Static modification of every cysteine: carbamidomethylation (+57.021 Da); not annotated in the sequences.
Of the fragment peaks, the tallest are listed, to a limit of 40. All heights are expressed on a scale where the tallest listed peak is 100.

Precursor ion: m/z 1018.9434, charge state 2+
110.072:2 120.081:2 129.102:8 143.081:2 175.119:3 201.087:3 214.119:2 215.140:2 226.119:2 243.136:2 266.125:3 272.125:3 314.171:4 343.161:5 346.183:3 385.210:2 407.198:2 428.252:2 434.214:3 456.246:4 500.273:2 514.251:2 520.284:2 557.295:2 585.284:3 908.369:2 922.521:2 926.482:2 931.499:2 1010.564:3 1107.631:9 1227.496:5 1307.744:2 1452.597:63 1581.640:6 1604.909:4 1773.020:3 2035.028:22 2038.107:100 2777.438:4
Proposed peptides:
  AAAELEPQGFDCECLGGGR (high)
Chemical formula: C83H129N25O31S2
Theoretical neutral mass: 2035.8728 Da
Share of listed intensity explained: 38%
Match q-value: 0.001
Protein: 14 kDa phosphohistidine phosphatase (PHPT1, A0A8V1A8U1)
Location: 60-78
Organism: Gallus gallus
Ions assigned: 1452.597 is y(13), 1581.640 is y(14), 1227.496 is y(11), 343.161 is b(4), 314.171 is internal AEL, 456.246 is b(5), 175.119 is y(1), 346.183 is y(4), 585.284 is b(6), 272.125 is internal AAE, 908.369 is y(8), 143.081 is b(2), 214.119 is b(3), 428.252 is a(5), 557.295 is a(6), 120.081 is immonium F, 385.210 is internal AAEL

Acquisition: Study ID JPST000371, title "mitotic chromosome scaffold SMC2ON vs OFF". Origin (species): Gallus gallus. Conditions of this sample: material: mitotic chromosome scaffold; silac mix: SMC2 on versus SMC2 off. Protein digestion was performed with trypsin. The mass spectrometer was LTQ Orbitrap Velos.